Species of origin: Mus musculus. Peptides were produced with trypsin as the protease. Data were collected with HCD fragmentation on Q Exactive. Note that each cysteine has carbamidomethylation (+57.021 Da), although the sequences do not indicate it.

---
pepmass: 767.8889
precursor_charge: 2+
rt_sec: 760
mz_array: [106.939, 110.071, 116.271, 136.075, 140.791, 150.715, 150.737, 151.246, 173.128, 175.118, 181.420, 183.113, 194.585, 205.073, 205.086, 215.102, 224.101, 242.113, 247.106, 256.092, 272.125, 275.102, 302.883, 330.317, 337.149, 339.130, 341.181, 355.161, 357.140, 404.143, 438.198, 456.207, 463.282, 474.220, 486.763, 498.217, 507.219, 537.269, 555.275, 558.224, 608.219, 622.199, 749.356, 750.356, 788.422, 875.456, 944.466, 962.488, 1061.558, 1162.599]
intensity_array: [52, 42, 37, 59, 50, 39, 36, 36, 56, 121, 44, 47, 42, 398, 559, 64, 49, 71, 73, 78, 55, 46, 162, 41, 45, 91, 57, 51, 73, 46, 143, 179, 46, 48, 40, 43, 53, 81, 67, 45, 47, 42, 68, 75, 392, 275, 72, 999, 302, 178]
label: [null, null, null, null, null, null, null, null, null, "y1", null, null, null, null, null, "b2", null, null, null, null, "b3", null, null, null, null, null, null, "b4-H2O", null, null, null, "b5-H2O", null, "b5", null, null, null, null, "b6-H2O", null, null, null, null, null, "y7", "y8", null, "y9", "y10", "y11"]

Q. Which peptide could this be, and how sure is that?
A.
1) VN(deam)GTTVSSPSTSLQR (confident, 98%)

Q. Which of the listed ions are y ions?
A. y1, y7, y8, y9, y10 and y11.

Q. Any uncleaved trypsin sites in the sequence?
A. It has none.

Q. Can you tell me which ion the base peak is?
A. Peak m/z 962.488 -> y9: the last 9 residues (SSPSTSLQR), charge 1+.